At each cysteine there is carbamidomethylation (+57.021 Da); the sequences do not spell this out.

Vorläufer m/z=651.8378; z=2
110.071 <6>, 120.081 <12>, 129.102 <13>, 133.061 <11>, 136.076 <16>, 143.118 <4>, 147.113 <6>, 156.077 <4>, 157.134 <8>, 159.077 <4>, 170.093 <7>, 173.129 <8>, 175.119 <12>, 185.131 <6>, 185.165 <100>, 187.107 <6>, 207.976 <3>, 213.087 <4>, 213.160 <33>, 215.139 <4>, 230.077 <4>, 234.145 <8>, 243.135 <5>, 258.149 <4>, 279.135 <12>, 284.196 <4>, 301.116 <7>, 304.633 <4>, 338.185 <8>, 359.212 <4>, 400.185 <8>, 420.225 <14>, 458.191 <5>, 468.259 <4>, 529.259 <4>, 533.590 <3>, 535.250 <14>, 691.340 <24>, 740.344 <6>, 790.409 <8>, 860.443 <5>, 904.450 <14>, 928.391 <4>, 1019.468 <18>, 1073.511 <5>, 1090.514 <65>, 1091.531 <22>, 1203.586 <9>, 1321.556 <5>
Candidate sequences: {"VIADNVK[Formyl]DWSK": "90%"}
Mods: formylation on K7
Precursor mass error: -0.4 ppm
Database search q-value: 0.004
Protein match: Triosephosphate isomerase (TPI1, P60174)
Neutral mass: 1301.661 Da
Order not shown by the fragments: none
Fragment assignments: 147.113 y1, 234.145 y2, 420.225 y3, 535.250 y4, 691.340 y5, 790.409 y6, 904.450 y7, 1019.468 y8, 1090.514 y9, 1203.586 y10, 213.160 b2, 284.196 b3, 129.102 y1-H2O, 185.165 a2, 230.077 int(DN), 301.116 int(ADN), 400.185 int(ADNV)

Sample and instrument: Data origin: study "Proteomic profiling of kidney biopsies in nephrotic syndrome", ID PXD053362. Source species: Homo sapiens. The peptides come from proteins digested with trypsin. Mass spectrometer Orbitrap Exploris 480, fragmentation HCD.